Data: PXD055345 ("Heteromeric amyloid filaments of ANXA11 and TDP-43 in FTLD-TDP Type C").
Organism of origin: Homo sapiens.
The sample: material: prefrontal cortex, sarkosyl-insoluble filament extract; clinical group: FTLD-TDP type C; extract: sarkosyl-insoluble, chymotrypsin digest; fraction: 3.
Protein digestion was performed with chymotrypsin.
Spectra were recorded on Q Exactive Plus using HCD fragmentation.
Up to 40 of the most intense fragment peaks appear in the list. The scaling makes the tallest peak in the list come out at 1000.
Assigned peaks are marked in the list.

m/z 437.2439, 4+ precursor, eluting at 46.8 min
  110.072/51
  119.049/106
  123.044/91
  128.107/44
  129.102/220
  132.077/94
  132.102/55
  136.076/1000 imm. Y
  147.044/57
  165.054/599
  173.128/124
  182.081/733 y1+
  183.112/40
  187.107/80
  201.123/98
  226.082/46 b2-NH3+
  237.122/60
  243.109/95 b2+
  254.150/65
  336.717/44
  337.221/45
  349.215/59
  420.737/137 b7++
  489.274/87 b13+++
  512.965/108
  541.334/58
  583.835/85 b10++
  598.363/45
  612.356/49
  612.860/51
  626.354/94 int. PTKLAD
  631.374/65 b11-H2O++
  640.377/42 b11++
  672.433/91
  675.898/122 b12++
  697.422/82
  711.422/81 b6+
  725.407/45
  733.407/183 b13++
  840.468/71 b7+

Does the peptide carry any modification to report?
No modification to report.

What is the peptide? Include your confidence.
NQLRAKEPTKLADVY [0.99]

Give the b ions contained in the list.
b2, b6, b7, b10, b11, b12 and b13.

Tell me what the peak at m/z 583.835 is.
mz=583.835; ion=b10++; description=the first 10 residues (NQLRAKEPTK), charge 2+

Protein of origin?
Glial fibrillary acidic protein (GFAP, P14136), residues 102 to 116.